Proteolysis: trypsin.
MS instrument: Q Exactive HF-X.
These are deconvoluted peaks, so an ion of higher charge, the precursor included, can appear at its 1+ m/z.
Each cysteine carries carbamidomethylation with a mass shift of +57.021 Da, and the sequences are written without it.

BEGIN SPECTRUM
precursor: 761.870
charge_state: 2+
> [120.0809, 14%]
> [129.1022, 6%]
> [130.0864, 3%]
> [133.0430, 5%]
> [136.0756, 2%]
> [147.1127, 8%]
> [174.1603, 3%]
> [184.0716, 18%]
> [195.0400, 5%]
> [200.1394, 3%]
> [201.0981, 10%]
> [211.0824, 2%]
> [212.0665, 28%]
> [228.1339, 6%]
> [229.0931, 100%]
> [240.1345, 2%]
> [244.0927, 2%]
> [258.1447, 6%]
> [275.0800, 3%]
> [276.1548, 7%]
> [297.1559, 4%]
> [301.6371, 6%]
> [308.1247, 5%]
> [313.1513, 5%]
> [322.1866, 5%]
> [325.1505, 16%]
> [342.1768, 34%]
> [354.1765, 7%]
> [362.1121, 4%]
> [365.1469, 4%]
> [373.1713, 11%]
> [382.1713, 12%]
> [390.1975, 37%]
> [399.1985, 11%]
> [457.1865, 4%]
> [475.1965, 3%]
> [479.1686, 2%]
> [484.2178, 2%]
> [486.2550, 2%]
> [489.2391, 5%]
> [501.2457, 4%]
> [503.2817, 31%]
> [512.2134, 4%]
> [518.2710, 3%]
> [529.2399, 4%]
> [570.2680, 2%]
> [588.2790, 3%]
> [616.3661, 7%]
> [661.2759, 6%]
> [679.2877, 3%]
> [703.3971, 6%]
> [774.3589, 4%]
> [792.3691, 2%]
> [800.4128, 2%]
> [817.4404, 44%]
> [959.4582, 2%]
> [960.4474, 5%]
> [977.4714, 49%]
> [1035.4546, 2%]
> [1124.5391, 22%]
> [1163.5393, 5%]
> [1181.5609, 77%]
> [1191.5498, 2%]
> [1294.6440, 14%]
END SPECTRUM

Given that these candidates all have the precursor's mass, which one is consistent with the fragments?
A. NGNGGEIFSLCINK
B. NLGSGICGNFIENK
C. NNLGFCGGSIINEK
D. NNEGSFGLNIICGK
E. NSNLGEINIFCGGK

Best fit: C
b and y ions matched to peaks: 1 for A, 4 for B, 15 for C, 3 for D and 1 for E.

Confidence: 99%
What each peak is: 147.11 (y1); 276.15 (y2); 390.20 (y3); 503.28 (y4); 616.37 (y5); 703.40 (y6); 817.44 (y8); 977.47 (y9); 489.24 (y9(2+)); 1124.54 (y10); 1181.56 (y11); 1294.64 (y12); 229.09 (b2); 342.18 (b3); 399.20 (b4); 129.10 (y1-H2O); 130.09 (y1-NH3); 258.14 (y2-H2O); 373.17 (y3-NH3); 486.26 (y4-NH3); 800.41 (y8-NH3); 959.46 (y9-H2O); 960.45 (y9-NH3); 1163.54 (y11-H2O); 211.08 (b2-H2O); 212.07 (b2-NH3); 325.15 (b3-NH3); 382.17 (b4-NH3); 529.24 (b5-NH3); 201.10 (a2); 200.14 (internal NL-CO); 228.13 (internal NL); 244.09 (internal NE); 275.08 (internal CGG); 362.11 (internal CGGS); 120.08 (imm. F); 133.04 (imm. C(cam))